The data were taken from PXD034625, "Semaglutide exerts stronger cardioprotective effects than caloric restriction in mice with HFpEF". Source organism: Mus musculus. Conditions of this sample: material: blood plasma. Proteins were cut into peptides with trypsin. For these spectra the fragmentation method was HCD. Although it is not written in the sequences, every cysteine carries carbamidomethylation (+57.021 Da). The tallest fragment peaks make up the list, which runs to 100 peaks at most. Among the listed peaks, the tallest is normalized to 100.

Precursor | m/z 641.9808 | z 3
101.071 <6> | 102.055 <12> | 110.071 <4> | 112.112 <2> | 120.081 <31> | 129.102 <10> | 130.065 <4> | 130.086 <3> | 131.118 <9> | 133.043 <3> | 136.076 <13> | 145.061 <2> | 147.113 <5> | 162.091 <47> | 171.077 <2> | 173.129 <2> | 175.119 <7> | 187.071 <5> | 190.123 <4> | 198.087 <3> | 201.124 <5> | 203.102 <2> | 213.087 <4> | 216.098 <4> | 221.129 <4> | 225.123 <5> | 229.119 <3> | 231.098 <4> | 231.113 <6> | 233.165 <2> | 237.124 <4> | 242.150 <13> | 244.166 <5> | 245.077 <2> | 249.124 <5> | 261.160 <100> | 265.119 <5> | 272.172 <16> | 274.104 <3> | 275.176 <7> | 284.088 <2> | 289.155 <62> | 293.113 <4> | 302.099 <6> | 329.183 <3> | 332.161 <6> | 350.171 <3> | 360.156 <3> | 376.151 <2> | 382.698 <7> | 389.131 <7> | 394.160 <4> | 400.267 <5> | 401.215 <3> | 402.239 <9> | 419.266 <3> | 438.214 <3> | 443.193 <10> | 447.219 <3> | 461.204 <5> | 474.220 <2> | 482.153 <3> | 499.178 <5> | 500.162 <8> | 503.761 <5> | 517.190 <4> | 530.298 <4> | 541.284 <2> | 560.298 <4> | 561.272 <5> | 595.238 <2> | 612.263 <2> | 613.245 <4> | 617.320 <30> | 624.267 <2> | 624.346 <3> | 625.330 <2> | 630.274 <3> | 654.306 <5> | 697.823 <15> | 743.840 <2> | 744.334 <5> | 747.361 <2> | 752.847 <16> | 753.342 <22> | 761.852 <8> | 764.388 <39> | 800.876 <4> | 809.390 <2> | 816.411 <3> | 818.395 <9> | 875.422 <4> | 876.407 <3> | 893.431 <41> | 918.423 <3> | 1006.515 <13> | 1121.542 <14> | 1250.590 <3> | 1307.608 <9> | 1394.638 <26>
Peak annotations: 175.119 is y1 +R; 272.172 is y2 +P; 400.267 is y3 +K; 560.298 is y4 +C; 764.388 is y6 +FG; 382.698 is y6^2+; 893.431 is y7 +E; 447.219 is y7^2+; 1006.515 is y8 +I; 503.761 is y8^2+; 1121.542 is y9 +D; 561.272 is y9^2+; 1250.590 is y10 +E; 654.306 is y11^2+ +G; 1394.638 is y12 +S; 697.823 is y12^2+; 761.852 is y13^2+ +Q; 818.395 is y14^2+ +I; 289.155 is b2 +(+26)-VY; 402.239 is b3 +I; 530.298 is b4 +Q; 918.423 is b8; 1307.608 is b11 +IEF; 747.361 is y6-NH3; 876.407 is y7-NH3; 438.214 is y7-H2O^2+; 752.847 is y13-H2O^2+; 753.342 is y13-NH3^2+; 809.390 is y14-H2O^2+; 261.160 is a2; 145.061 is internal-SG; 187.071 is internal-GE; 198.087 is internal-QS-H2O; 201.124 is internal-DI-CO; 216.098 is internal-QS; 229.119 is internal-DI; 242.150 is internal-IQ; 245.077 is internal-ED; 274.104 is internal-SGE; 284.088 is internal-GED-H2O; 302.099 is internal-GED; 329.183 is internal-IQS; 389.131 is internal-SGED; 101.071 is imm(Q); 102.055 is imm(E); 120.081 is imm(F); 133.043 is imm(C(cam)); 136.076 is imm(Y)
Assignment: (+26)-VYIQSGEDIEFGCKPR, probability 80%
Observed mass: 1922.921 Da